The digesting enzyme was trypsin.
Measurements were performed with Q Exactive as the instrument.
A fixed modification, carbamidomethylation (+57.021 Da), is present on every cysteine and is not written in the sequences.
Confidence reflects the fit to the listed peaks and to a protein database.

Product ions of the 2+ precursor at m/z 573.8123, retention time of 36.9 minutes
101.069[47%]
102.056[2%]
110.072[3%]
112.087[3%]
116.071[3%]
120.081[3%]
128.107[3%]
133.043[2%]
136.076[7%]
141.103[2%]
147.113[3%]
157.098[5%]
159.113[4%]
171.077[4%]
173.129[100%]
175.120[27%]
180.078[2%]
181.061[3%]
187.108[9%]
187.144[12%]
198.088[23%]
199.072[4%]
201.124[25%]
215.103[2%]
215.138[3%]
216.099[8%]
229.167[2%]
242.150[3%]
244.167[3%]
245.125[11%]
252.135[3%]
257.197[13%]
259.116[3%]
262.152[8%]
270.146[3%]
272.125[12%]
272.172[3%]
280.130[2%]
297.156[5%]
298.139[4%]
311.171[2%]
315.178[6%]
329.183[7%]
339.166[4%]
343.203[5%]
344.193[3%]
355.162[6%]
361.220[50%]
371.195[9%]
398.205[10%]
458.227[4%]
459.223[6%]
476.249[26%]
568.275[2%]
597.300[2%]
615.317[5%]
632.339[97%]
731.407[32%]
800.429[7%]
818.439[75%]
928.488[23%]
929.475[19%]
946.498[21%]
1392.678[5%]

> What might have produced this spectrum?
{"SLQSVGVDVSR": 0.99}

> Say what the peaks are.
a2 173.13, y6 632.34, y8 818.44, y3 361.22, y7 731.41, y1 175.12, y4 476.25, b2 201.12, y9-H2O 928.49, int. QS-H2O 198.09, y9 946.50, y9-NH3 929.48, int. GVD 272.13, y2-NH3 245.13, b4-H2O 398.21, int. VGVD 371.20, int. SV 187.11, int. QS 216.10, y2 262.15, b3 329.18, y8-H2O 800.43, y4-NH3 459.22, y6-NH3 615.32, int. VG 157.10, int. SV-CO 159.11, R-NH3 immonium 112.09, y3-NH3 344.19, int. LQ 242.15, int. VD 215.10, b3-H2O 311.17

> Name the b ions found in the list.
b2 and b3.

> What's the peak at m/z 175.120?
Peak m/z 175.120 -> y1: the last residue (R), charge 1+.